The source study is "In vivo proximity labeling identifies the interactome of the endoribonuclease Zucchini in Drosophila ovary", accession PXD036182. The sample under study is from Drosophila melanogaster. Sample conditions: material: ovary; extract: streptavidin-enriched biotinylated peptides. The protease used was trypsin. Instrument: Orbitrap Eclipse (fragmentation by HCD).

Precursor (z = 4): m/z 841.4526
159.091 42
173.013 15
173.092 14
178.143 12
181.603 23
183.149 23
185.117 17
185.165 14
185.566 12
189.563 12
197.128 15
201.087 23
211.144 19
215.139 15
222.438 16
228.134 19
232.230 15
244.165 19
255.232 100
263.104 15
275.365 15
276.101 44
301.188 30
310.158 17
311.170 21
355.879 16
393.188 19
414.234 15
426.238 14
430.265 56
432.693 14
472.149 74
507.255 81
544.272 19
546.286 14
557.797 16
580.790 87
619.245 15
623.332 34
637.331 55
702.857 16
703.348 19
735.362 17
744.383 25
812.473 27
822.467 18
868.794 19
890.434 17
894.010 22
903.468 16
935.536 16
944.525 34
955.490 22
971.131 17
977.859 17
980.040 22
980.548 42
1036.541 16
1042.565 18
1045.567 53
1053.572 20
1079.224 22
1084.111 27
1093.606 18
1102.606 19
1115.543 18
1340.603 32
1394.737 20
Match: KTGFVVEHDFIMATYLADRVIVIEGQPSVK (0.90)
Mods: none
Precursor mass error: +2.0 ppm
Cleavages seen: 9 of 29
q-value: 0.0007
Protein match: Protein Pixie (pix, Q9VSS1)
Position in protein: 521-550
Order taken from the database: K1-D9, L16-I23, E24-Q26, P27-K30
Fragment assignments:
  430.265 y(4)+
  507.255 b(9)++
  580.790 b(10)++
  637.331 b(11)++
  702.857 b(12)++
  744.383 y(7)+
  812.473 y(15)++
  894.010 y(16)++
  935.536 y(17)-H2O++
  944.525 y(17)++
  980.040 y(18)++
  980.548 y(18)++ iso1
  1045.567 y(19)++
  1093.606 y(20)-NH3++
  1394.737 b(25)-NH3++